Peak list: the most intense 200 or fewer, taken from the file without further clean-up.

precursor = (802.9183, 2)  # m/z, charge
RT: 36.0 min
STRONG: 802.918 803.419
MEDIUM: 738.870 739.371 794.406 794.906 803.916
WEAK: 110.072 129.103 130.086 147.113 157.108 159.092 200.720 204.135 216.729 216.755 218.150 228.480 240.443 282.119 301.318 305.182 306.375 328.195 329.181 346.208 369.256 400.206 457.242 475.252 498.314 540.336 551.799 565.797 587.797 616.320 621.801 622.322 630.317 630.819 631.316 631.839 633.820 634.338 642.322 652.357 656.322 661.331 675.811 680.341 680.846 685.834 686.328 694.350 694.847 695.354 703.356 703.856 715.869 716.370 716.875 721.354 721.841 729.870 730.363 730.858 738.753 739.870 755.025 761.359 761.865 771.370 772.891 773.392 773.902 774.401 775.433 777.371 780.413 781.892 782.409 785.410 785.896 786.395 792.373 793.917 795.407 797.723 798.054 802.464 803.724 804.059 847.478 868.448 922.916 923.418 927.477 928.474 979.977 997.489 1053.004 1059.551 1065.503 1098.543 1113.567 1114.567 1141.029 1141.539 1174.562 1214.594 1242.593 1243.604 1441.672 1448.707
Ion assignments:
147.113	y1 +K
218.150	y2 +A
346.208	y3 +Q
475.252	y4 +E
661.331	y5 +W
1065.503	y8 +EQF
540.336	b4
565.797	b8^2
630.317	b9^2 +E
694.350	b10^2 +Q
729.870	b11^2 +A
129.103	y1-H2O
130.086	y1-NH3
329.181	y3-NH3
457.242	y4-H2O
715.869	y11-H2O^2
652.357	b5-NH3
780.413	b6-NH3
927.477	b7-NH3
1113.567	b8-NH3
1242.593	b9-NH3
621.801	b9-NH3^2
685.834	b10-NH3^2
721.354	b11-NH3^2
793.917	parent-H2O^2
794.406	parent-NH3^2
802.918	parent^2
159.092	imm W
630.819	b9^2 M+1
631.316	b9^2 M+2
694.847	b10^2 M+1
695.354	b10^2 M+2
716.370	y11-H2O^2 M+1
716.875	y11-H2O^2 M+2
794.906	parent-NH3^2 M+1
795.407	parent-NH3^2 M+2
803.419	parent^2 M+1
803.916	parent^2 M+2
928.474	b7-NH3 M+1
1114.567	b8-NH3 M+1
1243.604	b9-NH3 M+1
Peptide matches:
- RINREQFWEQAK - very high
Explained intensity: 76%
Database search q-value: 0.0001
Protein: Drebrin (Dbn1, Q9QXS6)
Organism: Mus musculus
Residues the ladder does not order: R1-R4, E5-F7

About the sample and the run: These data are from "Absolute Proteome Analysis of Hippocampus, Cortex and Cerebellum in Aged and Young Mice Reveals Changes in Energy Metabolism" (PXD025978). The sample was prepared from Mus musculus. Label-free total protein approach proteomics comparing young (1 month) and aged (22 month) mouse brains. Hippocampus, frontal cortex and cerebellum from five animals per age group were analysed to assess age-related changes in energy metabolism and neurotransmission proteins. Conditions of this sample: strain: C57BL/10J; extract: SDS lysate, MED FASP LysC and trypsin digest. Protein digestion was performed with trypsin. Setup: Q Exactive HF, HCD.